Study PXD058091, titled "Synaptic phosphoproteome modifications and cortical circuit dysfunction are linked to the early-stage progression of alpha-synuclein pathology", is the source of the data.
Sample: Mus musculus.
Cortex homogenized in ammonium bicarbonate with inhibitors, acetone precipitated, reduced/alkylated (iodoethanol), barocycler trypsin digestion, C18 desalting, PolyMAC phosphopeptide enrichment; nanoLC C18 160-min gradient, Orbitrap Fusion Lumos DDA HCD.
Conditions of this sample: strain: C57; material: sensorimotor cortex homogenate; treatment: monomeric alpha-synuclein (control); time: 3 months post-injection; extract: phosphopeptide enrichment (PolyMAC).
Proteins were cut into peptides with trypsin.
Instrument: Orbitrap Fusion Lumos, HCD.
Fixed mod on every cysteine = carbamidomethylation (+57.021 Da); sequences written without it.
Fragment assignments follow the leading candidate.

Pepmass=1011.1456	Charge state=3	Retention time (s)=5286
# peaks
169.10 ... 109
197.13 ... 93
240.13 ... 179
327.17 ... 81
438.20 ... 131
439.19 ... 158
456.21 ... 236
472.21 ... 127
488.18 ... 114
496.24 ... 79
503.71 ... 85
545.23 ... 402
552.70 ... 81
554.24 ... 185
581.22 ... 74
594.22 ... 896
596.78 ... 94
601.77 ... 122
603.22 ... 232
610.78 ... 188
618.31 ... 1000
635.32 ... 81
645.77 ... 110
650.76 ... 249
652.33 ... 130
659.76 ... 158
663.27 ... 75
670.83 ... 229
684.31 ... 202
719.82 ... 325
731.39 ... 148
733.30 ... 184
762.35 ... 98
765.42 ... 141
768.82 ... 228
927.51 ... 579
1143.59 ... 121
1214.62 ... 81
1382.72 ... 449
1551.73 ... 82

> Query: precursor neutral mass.
M = (m/z − 1.00728) × 3 = 3030.415 Da.

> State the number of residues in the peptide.
28 amino acid residues.

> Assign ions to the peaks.
int PA: 169.10
int PV: 197.13
int PAA: 240.13
int PAAS: 327.17
b8-H3PO4++: 439.19
int PAASE: 456.21
int PSSAE: 472.21
b8++: 488.18
b9-H3PO4++: 503.71
b9++: 552.70
b10-H3PO4++: 554.24
b10-H2O++: 594.22
b10++: 603.22
b11-H3PO4++: 610.78
y6: 618.31
b11-H2O++: 650.76
b11++: 659.76
b6-H3PO4: 663.27
b12-H3PO4++: 684.31
b13-H3PO4++: 719.82
y7: 731.39
b12++: 733.30
b7-H3PO4: 762.35
b13++: 768.82
y9: 927.51
y11: 1143.59
y12: 1214.62
y14: 1382.72
b14-H3PO4: 1551.73

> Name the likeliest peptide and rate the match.
RRGS(+79.97)GS(+79.97)VDETLFALPAASEPVIPSSAEK
Confidence in the match: 99%

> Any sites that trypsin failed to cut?
2 altogether: after R1 and R2.

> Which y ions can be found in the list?
y6, y7, y9, y11, y12 and y14.

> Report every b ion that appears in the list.
b8, b9, b10, b11, b12 and b13.

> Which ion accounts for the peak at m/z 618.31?
m/z 618.31 is due to y6, that is, the last 6 residues (PSSAEK), charge 1+.